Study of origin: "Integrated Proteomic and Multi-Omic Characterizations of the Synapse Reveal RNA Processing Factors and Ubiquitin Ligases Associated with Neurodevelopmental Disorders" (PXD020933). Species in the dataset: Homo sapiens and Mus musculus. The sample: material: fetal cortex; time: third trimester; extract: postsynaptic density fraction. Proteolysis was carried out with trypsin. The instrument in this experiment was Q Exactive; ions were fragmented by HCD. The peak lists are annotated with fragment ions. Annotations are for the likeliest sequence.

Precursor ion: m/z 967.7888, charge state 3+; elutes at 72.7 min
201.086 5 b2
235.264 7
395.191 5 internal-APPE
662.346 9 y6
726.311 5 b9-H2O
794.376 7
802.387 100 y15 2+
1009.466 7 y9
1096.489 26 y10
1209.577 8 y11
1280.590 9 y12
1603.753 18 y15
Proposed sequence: AEAEAGAGSPTSTPAPPEALSSEMSELSAR
Reliability: 60%
Competing matches: another sequence or form (40%)
Neutral mass: 2900.345 Da